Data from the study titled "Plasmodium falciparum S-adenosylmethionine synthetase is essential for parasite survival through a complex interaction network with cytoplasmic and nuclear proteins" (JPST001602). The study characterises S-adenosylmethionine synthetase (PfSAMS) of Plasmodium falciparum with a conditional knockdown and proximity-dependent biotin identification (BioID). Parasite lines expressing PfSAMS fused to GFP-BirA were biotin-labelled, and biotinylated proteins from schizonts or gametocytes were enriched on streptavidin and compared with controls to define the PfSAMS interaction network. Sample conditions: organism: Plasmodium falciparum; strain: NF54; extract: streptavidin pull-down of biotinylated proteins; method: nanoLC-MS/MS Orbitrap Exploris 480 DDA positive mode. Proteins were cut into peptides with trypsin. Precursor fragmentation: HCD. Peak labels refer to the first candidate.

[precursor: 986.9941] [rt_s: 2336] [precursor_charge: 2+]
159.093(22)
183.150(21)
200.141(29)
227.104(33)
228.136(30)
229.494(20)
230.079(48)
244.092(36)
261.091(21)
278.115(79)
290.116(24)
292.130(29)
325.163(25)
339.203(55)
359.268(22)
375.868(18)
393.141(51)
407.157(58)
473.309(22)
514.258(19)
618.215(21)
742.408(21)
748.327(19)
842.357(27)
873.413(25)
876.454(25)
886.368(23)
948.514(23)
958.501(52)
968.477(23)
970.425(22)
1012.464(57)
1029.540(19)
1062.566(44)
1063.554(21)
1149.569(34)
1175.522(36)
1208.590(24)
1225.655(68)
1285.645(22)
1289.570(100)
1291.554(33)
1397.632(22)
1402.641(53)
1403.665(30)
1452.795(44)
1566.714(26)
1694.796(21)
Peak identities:
y(3) +LVK	359.268
y(4) +N	473.309
y(10)	1225.655
y(12) +NI	1452.795
b(2) +ND	230.079
b(3) +Y	393.141
b(6) +QNI	748.327
b(5)-NH3	618.215
Interpretation: NDYQNIYNNTFLNLVK (prob. 90%)
PTMs: none
Formula: C89H133N23O28
Mass error: +2.3 ppm
Matched intensity: 18%
Cleavages seen: 6 of 15
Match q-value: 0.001